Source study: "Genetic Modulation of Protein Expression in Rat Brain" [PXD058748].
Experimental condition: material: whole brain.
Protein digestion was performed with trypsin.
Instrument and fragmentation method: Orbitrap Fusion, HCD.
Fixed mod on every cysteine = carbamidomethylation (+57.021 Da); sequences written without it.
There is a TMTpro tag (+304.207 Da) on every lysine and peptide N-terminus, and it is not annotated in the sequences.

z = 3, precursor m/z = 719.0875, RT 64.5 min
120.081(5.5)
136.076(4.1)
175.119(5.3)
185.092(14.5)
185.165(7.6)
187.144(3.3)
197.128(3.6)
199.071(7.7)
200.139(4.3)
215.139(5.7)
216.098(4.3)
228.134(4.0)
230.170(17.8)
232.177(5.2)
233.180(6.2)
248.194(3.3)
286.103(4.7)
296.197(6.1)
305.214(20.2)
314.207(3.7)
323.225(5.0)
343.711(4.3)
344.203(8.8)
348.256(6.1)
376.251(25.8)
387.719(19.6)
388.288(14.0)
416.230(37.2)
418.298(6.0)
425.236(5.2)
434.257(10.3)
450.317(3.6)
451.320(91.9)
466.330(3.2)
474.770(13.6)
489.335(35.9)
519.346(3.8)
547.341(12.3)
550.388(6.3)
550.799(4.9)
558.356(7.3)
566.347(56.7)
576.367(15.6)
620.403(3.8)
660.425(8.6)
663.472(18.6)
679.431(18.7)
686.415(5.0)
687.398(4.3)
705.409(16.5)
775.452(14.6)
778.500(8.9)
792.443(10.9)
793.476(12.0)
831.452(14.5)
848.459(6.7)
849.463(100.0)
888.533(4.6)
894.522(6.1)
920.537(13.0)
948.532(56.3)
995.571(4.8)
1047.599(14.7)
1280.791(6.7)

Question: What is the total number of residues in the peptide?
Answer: The peptide has 15 residues.

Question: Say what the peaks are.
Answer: 451.320 (y1 +K), 566.347 (y2 +D), 679.431 (y3 +L), 793.476 (y4 +N), 894.522 (y5 +T), 995.571 (y6 +T), 376.251 (b1 +A), 489.335 (b2 +I), 576.367 (b3 +S), 705.409 (b4 +E), 792.443 (b5 +S), 849.463 (b6 +G), 948.532 (b7 +V), 1047.599 (b8 +V), 558.356 (b3-H2O), 687.398 (b4-H2O), 831.452 (b6-H2O), 348.256 (a1), 920.537 (a7), 187.144 (int(LT-CO)), 197.128 (int(LT-H2O)), 200.139 (int(NL-CO)), 215.139 (int(LT)), 216.098 (int(TN)), 228.134 (int(NL)), 296.197 (int(VLT-H2O)), 314.207 (int(VLT)), 305.214 (cleaved tag)

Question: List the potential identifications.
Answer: AISESGVVLTTNLDK (almost certain, 99%)